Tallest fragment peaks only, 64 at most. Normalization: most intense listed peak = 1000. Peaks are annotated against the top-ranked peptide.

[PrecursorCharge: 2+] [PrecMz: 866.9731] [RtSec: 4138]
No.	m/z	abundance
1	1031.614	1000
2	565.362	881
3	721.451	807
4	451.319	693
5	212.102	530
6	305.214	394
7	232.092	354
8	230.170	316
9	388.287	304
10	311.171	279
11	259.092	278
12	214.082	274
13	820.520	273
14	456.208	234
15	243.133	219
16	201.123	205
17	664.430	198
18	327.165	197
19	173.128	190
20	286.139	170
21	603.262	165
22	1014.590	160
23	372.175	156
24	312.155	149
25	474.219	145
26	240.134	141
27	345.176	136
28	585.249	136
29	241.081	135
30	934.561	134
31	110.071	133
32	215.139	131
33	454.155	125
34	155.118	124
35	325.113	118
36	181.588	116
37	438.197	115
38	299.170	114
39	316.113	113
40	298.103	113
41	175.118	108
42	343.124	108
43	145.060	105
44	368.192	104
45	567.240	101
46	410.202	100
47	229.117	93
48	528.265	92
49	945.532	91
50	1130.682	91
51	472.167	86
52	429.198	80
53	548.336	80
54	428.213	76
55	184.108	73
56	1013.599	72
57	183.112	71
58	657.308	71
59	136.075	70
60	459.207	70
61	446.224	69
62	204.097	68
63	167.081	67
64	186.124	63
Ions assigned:
mz,ion
451.319,y1
565.362,y2
664.430,y3
721.451,y4
820.520,y5
934.561,y6
1031.614,y7
1130.682,y8
145.060,b2
232.092,b3
345.176,b4
474.219,b5
603.262,b6
548.336,y2-NH3
1014.590,y7-NH3
214.082,b3-H2O
327.165,b4-H2O
456.208,b5-H2O
585.249,b6-H2O
204.097,a3
446.224,a5
173.128,int(SL-CO)
183.112,int(SL-H2O)
184.108,int(PN-CO)
201.123,int(SL)
212.102,int(PN)
215.139,int(LE-CO)
229.117,int(EV)
241.081,int(EE-H2O)
243.133,int(LE)
259.092,int(EE)
311.171,int(VPN)
368.192,int(PNVG)
372.175,int(LEE)
459.207,int(SLEE)
305.214,whole tag
Leading candidate: SGSLEEVPNVGVNK[TMTpro] [near certain, 99%]
Modified residues: a TMTpro tag on K14 | Error: -0.6 ppm | Explained intensity: 73% | From protein: Biliverdin reductase A (Blvra, Q9CY64) | Taxon: Mus musculus | Precursor neutral mass: 1731.932 Da

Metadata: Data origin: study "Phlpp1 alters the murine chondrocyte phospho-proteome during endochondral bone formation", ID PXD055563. Sampled organism(s): Mus musculus. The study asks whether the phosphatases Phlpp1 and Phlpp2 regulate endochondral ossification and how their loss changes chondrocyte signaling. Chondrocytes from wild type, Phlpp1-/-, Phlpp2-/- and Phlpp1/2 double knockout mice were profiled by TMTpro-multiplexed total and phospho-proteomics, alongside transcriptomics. Recorded for this sample: material: chondrocytes; extract: total protein (unenriched); fraction: 03. Digestion was done with trypsin. For these measurements the instrument was Orbitrap Fusion Lumos.